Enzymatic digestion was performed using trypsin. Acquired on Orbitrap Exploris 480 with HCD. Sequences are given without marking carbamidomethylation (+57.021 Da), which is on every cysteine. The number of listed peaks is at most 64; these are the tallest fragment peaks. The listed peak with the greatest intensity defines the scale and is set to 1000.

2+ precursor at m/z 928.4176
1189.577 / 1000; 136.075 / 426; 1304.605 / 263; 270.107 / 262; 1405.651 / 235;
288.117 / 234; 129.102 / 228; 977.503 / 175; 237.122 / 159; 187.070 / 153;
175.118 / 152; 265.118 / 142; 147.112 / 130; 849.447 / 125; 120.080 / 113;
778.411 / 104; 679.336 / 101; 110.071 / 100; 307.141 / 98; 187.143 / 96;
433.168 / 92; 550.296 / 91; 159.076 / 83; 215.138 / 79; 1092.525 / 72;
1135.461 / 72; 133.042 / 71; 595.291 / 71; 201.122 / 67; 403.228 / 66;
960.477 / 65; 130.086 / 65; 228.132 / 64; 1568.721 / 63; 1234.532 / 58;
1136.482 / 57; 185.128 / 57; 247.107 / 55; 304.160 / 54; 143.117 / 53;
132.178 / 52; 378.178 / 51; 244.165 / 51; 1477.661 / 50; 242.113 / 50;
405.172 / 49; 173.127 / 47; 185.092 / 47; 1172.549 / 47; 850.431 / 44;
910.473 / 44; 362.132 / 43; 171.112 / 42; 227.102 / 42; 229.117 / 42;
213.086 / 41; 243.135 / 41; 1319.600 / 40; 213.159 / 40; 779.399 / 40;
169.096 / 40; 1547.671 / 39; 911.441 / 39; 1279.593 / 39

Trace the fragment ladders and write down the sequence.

The precursor ion (m/z 928.4176, charge 2+) has a neutral mass of 1854.821 Da.

With water plus a proton (19.018) as the starting point, the y ladder from the C-terminus reads:
y1 175.118: +156.100 = R
y2 304.160: +129.042 = E
y3 403.228: +99.068 = V
y4 550.296: +147.068 = F
y5 679.336: +129.040 = E
y6 778.411: +99.075 = V
y7 849.447: +71.036 = A
y8 977.503: +128.056 = Q
y9 1092.525: +115.022 = D
y10 1189.577: +97.052 = P
y11 1304.605: +115.028 = D
y12 1405.651: +101.046 = T
y13 1568.721: +163.070 = Y
End of the y ladder to MH+: 287.11 = a stretch that the mass alone does not identify

b series, reading in from the N-terminus, initial value a proton (1.007):
b 187.070: +186.063 = a gap that could be W, or A + D, or E + G
b 288.117: +101.047 = T

Combined: [186.063]TYTDPDQAVEFVER. These steps give only the mass of each gap.

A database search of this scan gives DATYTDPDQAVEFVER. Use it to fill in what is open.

186.063 = DA (calculated 186.064)
Its calculated mass is 1854.827 Da, and the precursor gives 1854.821.

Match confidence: firm
Fragment ions: 175.118 = y1, 304.160 = y2, 403.228 = y3, 550.296 = y4, 679.336 = y5, 778.411 = y6, 849.447 = y7, 977.503 = y8, 1092.525 = y9, 1189.577 = y10, 595.291 = y10(2+), 1304.605 = y11, 1405.651 = y12, 1568.721 = y13, 187.070 = b2, 288.117 = b3, 960.477 = y8-NH3, 1172.549 = y10-NH3, 270.107 = b3-H2O, 433.168 = b4-H2O, 159.076 = a2, 143.117 = internal-AV-CO, 171.112 = internal-AV, 185.092 = internal-DP-CO, 201.122 = internal-VE-CO, 213.086 = internal-DP, 229.117 = internal-VE, 237.122 = internal-TY-CO, 247.107 = internal-TY-H2O, 265.118 = internal-TY, 120.080 = imm F, 136.075 = imm Y